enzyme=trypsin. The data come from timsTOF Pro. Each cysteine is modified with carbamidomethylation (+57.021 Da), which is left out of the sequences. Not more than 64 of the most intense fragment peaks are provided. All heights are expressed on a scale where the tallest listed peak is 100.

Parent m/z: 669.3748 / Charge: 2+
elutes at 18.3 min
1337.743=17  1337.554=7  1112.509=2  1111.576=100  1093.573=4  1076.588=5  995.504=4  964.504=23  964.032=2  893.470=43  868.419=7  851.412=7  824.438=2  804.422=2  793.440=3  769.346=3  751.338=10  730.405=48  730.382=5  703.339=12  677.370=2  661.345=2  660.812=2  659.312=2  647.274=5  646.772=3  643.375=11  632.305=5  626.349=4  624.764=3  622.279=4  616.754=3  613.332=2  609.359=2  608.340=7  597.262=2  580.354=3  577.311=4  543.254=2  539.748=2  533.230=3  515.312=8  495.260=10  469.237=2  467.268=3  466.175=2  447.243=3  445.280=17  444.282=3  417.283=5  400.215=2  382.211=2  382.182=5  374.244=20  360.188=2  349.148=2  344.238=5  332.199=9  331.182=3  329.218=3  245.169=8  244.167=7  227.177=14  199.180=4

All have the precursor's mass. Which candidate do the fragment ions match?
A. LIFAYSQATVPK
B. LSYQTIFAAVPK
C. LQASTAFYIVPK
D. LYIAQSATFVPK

The answer is A, LIFAYSQATVPK. Count the b and y ions that match: 14 for A, 2 for B, 3 for C and 2 for D.

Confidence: 99%
Peaks accounted for:
244.167	y2
444.282	y4
515.312	y5
643.375	y6
730.405	y7
893.470	y8
447.243	y8^2
964.504	y9
1111.576	y10
227.177	b2
374.244	b3
445.280	b4
608.340	b5
995.504	b9
626.349	y6-17
1093.573	y10-18
677.370	b6-18
1076.588	b10-18
199.180	a2
417.283	a4
1337.743	precursor
332.199	internal IFA
400.215	internal QATV
495.260	internal IFAY